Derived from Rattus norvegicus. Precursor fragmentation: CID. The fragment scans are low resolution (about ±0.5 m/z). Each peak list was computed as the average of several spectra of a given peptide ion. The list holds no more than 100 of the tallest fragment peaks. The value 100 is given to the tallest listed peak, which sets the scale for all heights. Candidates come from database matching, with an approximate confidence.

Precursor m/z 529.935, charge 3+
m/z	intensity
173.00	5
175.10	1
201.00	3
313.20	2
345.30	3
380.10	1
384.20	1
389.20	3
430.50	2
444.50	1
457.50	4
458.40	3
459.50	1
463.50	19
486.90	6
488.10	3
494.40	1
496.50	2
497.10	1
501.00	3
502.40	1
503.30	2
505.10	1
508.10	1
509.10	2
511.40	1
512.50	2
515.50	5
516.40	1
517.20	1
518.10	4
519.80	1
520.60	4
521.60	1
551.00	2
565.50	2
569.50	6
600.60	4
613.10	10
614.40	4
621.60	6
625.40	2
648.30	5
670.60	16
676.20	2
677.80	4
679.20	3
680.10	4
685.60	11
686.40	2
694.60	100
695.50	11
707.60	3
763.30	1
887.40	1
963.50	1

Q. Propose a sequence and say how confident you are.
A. TVYSHLFDHVVDR, near certain, 99%

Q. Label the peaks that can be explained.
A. {"y3": 389.20, "y5^2": 313.20, "y8^2": 501.00, "y9^2": 569.50, "y10^2": 613.10, "y11^2": 694.60, "y11^3": 463.50, "b2": 201.00, "b9^2": 551.00, "b12^2": 707.60, "y11-18^2": 685.60}